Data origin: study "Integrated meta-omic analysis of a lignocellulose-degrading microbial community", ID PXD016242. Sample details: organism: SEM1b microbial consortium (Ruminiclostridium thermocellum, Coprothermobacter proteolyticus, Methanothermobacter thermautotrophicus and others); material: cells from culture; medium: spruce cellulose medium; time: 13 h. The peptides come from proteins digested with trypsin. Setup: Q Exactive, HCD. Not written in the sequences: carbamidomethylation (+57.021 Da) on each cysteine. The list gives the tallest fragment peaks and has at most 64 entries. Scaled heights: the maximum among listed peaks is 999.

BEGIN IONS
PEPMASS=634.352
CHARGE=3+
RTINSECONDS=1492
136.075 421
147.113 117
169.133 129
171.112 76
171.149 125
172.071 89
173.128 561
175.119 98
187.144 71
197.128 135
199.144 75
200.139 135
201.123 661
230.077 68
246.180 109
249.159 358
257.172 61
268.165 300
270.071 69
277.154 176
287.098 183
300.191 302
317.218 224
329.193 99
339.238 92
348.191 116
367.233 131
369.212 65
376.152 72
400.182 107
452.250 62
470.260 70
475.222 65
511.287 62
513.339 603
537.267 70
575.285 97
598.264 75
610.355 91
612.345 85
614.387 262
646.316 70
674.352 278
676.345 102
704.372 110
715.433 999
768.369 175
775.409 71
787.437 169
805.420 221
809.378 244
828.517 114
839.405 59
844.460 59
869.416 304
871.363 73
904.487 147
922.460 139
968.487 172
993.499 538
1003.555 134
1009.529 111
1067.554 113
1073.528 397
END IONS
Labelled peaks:
147.113 → y_1
200.139 → b_2
246.180 → y_2
257.172 → y_5(2+)
268.165 → PVA internal
287.098 → GND internal
300.191 → y_3-NH3
317.218 → y_3
367.233 → PVAV internal
369.212 → TPVA internal
376.152 → LDM[Oxidation] internal
400.182 → LGND internal
475.222 → LDM[Oxidation]V internal
511.287 → b_5-CH4SO
513.339 → y_5
537.267 → b_10(2+)
575.285 → b_5
610.355 → b_6-CH4SO
614.387 → y_6
674.352 → b_6
715.433 → y_7
787.437 → b_7
828.517 → y_8
844.460 → b_8
1009.529 → b_10-CH4SO
1073.528 → b_10
Proposed sequence: AKLDM[Oxidation]VLGNDITTPVAVK
How sure: 0.99
Mods: oxidation on M5
Calculated monoisotopic mass: 1900.0339 Da
Share of listed intensity explained: 45%
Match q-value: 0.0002
Protein match: 3-isopropylmalate dehydratase large subunit (leuC, A3DHI4)
Position in protein: 27-44
Organism: Acetivibrio thermocellus
Residues whose order the peaks leave open: A1-K2, L3-M5, N9-D10, P14-V15